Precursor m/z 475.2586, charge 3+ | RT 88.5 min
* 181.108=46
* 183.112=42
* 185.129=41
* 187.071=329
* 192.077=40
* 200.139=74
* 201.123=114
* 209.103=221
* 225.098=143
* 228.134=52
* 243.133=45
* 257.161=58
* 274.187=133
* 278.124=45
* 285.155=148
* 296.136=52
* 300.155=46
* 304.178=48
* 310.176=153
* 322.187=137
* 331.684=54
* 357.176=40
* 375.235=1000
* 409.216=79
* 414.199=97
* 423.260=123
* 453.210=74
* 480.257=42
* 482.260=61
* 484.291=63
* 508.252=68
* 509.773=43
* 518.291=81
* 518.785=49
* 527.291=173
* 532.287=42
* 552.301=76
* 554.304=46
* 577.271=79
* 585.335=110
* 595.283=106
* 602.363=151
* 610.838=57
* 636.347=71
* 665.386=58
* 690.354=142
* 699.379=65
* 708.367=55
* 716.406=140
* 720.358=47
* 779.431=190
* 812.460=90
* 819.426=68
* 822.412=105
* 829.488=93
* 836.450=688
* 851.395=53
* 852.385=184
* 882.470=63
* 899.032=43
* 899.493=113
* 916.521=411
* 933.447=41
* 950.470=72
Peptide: DALAHSLNQVTVR (prob. 99%)
Mods: none; Theoretical neutral mass: 1422.7579 Da; Precursor error: -2.8 ppm; Backbone bonds with an ion: 10 of 12; Protein: Penicillin-binding protein 1 (ponA, Q8KFZ4); Protein's organism: Chlorobaculum tepidum; Measured neutral mass: 1422.754 Da
Peak annotations: 181.108 is int AH-CO; 183.112 is int SL-H2O; 185.129 is int AL; 187.071 is b2; 200.139 is int LN-CO; 201.123 is int SL; 209.103 is int AH; 225.098 is int HS; 228.134 is int LN; 257.161 is y2-NH3; 274.187 is y2; 278.124 is int AHS-H2O; 296.136 is int AHS; 300.155 is b3; 322.187 is int LAH; 375.235 is y3; 409.216 is int LAHS; 480.257 is a5; 508.252 is b5; 518.291 is y9-H2O 2+; 518.785 is y9-NH3 2+; 527.291 is y9 2+; 554.304 is y10-NH3 2+; 577.271 is b6-H2O; 585.335 is y5-NH3; 595.283 is b6; 602.363 is y5; 610.838 is y11-NH3 2+; 690.354 is b7-H2O; 699.379 is y6-NH3; 708.367 is b7; 716.406 is y6; 812.460 is y7-NH3; 822.412 is b8; 829.488 is y7; 899.493 is y8-NH3; 916.521 is y8; 933.447 is b9-NH3; 950.470 is b9

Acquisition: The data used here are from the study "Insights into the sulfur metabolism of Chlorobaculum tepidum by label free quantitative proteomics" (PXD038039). The origin of the sample is Chlorobaculum tepidum TLS. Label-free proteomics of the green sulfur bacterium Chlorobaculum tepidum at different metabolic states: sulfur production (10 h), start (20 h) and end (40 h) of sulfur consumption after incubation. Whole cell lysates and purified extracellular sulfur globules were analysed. Conditions of this sample: material: whole cell lysate; time: 40 hours post incubation. The proteins had been digested by trypsin. Method used for fragmentation: HCD.